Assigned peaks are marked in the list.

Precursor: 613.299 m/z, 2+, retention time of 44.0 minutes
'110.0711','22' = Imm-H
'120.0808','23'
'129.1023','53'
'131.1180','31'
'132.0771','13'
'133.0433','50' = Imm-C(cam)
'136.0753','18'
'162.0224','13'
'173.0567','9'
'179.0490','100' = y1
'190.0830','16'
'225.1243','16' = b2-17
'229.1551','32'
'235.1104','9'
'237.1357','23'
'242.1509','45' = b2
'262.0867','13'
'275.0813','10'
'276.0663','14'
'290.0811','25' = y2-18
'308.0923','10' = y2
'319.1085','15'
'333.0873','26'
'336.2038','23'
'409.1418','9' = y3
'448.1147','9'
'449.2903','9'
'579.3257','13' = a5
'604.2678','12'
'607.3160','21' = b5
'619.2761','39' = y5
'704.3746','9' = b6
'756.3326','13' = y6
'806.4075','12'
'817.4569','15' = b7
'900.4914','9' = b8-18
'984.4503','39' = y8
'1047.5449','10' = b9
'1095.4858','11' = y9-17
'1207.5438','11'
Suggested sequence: LQVEHPITEC(+57.02)
P(correct): 99%
Other candidates: none
Calculated monoisotopic mass: 1224.5809 Da; Explained intensity: 54%; Protein: Propionyl-CoA carboxylase alpha chain, mitochondrial (pcca, Q6DGE2); Neutral mass: 1224.583 Da; Cleavage: one end was not made by the enzyme; Order not shown by the fragments: L1-Q2, V3-E4

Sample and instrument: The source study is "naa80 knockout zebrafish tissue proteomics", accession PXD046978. Sample species: Danio rerio. Sample conditions: material: gut; genotype: wild type. Proteolysis was carried out with trypsin. Spectra were recorded on Orbitrap Exploris 480 using HCD fragmentation.